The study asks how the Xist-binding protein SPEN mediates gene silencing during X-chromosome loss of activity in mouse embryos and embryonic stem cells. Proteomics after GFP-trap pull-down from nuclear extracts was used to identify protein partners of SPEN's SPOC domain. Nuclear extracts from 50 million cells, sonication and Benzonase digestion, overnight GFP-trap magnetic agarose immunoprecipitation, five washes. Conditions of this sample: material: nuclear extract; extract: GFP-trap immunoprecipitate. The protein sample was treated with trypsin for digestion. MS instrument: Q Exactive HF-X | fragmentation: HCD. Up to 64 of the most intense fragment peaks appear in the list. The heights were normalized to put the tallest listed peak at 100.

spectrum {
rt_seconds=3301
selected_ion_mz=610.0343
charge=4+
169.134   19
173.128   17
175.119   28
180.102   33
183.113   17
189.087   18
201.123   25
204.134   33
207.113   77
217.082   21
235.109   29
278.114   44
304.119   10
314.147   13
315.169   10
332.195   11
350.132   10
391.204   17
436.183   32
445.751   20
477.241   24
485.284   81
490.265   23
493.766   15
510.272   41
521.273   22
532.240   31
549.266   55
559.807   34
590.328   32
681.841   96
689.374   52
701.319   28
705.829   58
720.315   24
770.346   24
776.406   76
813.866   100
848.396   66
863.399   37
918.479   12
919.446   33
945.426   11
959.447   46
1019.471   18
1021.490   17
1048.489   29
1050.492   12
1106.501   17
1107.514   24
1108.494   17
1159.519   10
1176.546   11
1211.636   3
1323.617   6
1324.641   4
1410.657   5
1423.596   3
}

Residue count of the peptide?
Peptide length = 22 residues.

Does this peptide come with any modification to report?
No, there is none to report.

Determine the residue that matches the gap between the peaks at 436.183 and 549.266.
For a gap of 113.083, the match is leucine or isoleucine (L/I), with residue mass 113.084.

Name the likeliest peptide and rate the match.
SAYNIYVSESFQEAKDDSAQGK, probability 0.99

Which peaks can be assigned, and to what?
y2 204.13, y3 332.20, y5 490.27, y7 720.32, y9 919.45, y10 1048.49, y11 1176.55, y12 1323.62, y13 1410.66, y13++ 705.83, y14++ 770.35, y15++ 813.87, y16++ 863.40, b4 436.18, b5 549.27, y3-NH3 315.17, y11-NH3 1159.52, b5-NH3 532.24, b20-H2O++ 1108.49, a5 521.27

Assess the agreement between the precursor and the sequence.
Error 0.0 ppm vs. calculated m/z 610.0343.

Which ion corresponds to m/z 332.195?
The annotation at m/z 332.195 is y3, which stands for the last 3 residues (QGK), charge 1+.

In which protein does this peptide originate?
Transcription factor A, mitochondrial (Tfam, P40630), residues 159 to 180.